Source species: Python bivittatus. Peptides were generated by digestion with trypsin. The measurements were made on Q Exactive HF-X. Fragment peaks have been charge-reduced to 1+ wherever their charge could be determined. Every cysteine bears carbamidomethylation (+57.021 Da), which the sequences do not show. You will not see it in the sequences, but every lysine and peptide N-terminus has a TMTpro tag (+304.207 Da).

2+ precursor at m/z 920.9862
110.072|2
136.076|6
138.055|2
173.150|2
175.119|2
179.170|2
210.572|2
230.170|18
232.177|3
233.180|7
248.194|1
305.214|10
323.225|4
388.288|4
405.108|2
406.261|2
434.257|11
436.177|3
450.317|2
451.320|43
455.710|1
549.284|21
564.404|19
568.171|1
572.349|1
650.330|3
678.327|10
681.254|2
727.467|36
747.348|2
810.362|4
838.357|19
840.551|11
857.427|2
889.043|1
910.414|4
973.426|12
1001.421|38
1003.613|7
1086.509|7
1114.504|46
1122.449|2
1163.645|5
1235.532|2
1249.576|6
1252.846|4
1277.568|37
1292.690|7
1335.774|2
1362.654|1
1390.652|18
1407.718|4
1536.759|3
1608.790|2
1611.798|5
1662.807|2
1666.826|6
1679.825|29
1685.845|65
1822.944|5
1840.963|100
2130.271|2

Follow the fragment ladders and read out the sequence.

The precursor has m/z 920.9862 and charge 2+, which gives a neutral mass of 1839.958 Da.

y ions in order from the C-terminus, measured from water plus a proton (19.018):
y1 451.320: +432.302 = K(+304.21)
y2 564.404: +113.084 = L/I
y3 727.467: +163.063 = Y
y4 840.551: +113.084 = L/I
y5 1003.613: +163.062 = Y
y6 1163.645: +160.032 = C(+57.02)
y7 1292.690: +129.045 = E
y8 1407.718: +115.028 = D
Last y -> MH+ (whole peptide): 433.25 = E with the terminal +304.21

The b-ion series, read from the N-terminus, with a start of 1.007 (one proton):
b1 434.257: +433.250 = E with the terminal +304.21
b2 549.284: +115.027 = D
b3 678.327: +129.043 = E
b4 838.357: +160.030 = C(+57.02)
b5 1001.421: +163.064 = Y
b6 1114.504: +113.083 = L/I
b7 1277.568: +163.064 = Y
b8 1390.652: +113.084 = L/I
(MH+ - H2O) less the final b ion: 432.30 = K(+304.21)

Peptide match EDECYIYIK; calc. mass 1839.957 Da. The mass differences alone cannot distinguish L from I.

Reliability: 0.99
Annotated peaks: y1 +K 451.320; y2 +I 564.404; y3 +Y 727.467; y4 +I 840.551; y5 +Y 1003.613; y6 +C 1163.645; y7 +E 1292.690; y8 +D 1407.718; b1 +E 434.257; b2 +D 549.284; b3 +E 678.327; b4 +C 838.357; b5 +Y 1001.421; b6 +I 1114.504; b7 +Y 1277.568; b8 +I 1390.652; a1 406.261; a3 650.330; a4 810.362; a5 973.426; a6 1086.509; a7 1249.576; a8 1362.654; prec 1840.963; int. DEC 405.108; int. DECY 568.171; imm(Y) 136.076; intact tag 305.214